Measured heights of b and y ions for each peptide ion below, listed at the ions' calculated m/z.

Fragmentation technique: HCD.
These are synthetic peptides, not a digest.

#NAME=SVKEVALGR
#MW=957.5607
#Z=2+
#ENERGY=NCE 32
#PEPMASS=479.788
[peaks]
175.119 <70> <y1>; 187.108 <90> <b2>; 232.140 <50> <y2>; 315.203 <20> <b3>;
345.224 <70> <y3>; 386.737 <649> <y7^2>; 416.262 <310> <y4>; 436.272 <40> <y8^2>;
444.245 <140> <b4>; 515.330 <619> <y5>; 543.314 <30> <b5>; 644.373 <999> <y6>;
772.468 <629> <y7>

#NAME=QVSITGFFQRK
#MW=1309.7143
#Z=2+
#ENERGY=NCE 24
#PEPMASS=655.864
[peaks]
147.113 <60> <y1>; 228.134 <330> <b2>; 303.214 <50> <y2>; 315.166 <130> <b3>;
428.250 <50> <b4>; 431.272 <40> <y3>; 442.243 <30> <y7^2>; 498.785 <30> <y8^2>;
529.298 <70> <b5>; 542.301 <390> <y9^2>; 578.341 <130> <y4>; 582.812 <100> <b10^2>;
591.835 <110> <y10^2>; 725.409 <80> <y5>; 782.431 <430> <y6>; 883.478 <589> <y7>;
996.562 <170> <y8>; 1083.595 <999> <y9>; 1164.616 <30> <b10>

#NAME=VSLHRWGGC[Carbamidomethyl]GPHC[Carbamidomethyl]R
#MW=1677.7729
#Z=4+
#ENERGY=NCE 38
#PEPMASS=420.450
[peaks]
175.119 <609> <y1>; 187.108 <160> <b2>; 236.608 <220> <y3^2>; 285.134 <350> <y4^2>;
313.645 <200> <y5^2>; 335.150 <569> <y2>; 393.660 <40> <y6^2>; 414.850 <50> <y10^3>;
422.171 <50> <y7^2>; 450.682 <50> <y8^2>; 460.537 <869> <y11^3>; 472.209 <669> <y3>;
498.231 <90> <y12^3>; 527.242 <110> <y13^3>; 543.721 <60> <y9^2>; 569.261 <639> <y4>;
621.772 <609> <y10^2>; 626.283 <669> <y5>; 690.301 <999> <y11^2>; 786.313 <140> <y6>;
843.335 <60> <y7>; 900.356 <310> <y8>; 1086.436 <290> <y9>

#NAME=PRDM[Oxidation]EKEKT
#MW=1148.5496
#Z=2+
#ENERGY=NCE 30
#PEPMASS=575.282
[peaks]
248.160 <150> <y2>; 254.161 <50> <b2>; 369.188 <50> <b3>; 377.203 <50> <y3>;
387.184 <40> <b6^2>; 451.705 <100> <b7^2>; 505.298 <20> <y4>; 515.753 <999> <b8^2>;
645.266 <60> <b5>; 773.361 <130> <b6>; 781.376 <20> <y6>; 902.404 <230> <b7>

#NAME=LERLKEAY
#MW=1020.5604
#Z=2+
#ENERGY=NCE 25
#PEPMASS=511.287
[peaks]
182.081 <285> <y1>; 253.118 <285> <y2>; 420.751 <999> <b7^2>; 640.414 <285> <b5>;
769.457 <285> <b6>

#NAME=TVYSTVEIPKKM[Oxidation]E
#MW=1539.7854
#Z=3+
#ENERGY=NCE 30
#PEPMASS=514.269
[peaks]
148.060 <110> <y1>; 201.123 <430> <b2>; 295.096 <50> <y2>; 324.673 <30> <y5^2>;
423.191 <60> <y3>; 445.736 <20> <y7^2>; 451.219 <20> <b4>; 495.270 <80> <y8^2>;
545.794 <220> <y9^2>; 552.266 <20> <b5>; 589.310 <330> <y10^2>; 648.339 <579> <y5>;
670.842 <999> <y11^2>; 720.376 <40> <y12^2>; 761.423 <130> <y6>; 890.465 <160> <y7>;
989.534 <80> <y8>; 1090.581 <50> <y9>; 1177.613 <20> <y10>

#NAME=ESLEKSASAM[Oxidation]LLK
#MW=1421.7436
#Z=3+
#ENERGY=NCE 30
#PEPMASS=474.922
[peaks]
147.113 <749> <y1>; 187.144 <150> <y3^2>; 217.082 <120> <b2>; 260.197 <420> <y2>;
260.662 <30> <y4^2>; 339.696 <140> <y6^2>; 373.281 <360> <y3>; 482.778 <460> <y9^2>;
520.316 <529> <y4>; 547.300 <340> <y10^2>; 591.353 <539> <y5>; 603.842 <250> <y11^2>;
647.358 <210> <y12^2>; 678.385 <999> <y6>; 749.423 <300> <y7>; 836.455 <659> <y8>;
964.550 <50> <y9>

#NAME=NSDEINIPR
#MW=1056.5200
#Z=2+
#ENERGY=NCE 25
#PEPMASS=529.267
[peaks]
175.119 <40> <y1>; 202.082 <639> <b2>; 272.172 <999> <y2>; 317.109 <130> <b3>;
371.216 <10> <y6^2>; 385.256 <210> <y3>; 428.730 <10> <y7^2>; 446.152 <290> <b4>;
472.246 <70> <y8^2>; 499.299 <819> <y4>; 559.236 <90> <b5>; 612.383 <480> <y5>;
673.279 <50> <b6>; 741.425 <340> <y6>; 786.363 <80> <b7>; 856.452 <669> <y7>;
943.484 <100> <y8>

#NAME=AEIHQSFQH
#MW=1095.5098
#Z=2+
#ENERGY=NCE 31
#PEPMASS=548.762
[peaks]
156.077 <999> <y1>; 201.087 <320> <b2>; 392.180 <519> <y6^2>; 448.722 <200> <y7^2>;
451.230 <140> <b4>; 518.236 <180> <y4>; 646.294 <150> <y5>; 783.353 <370> <y6>;
941.448 <210> <b8>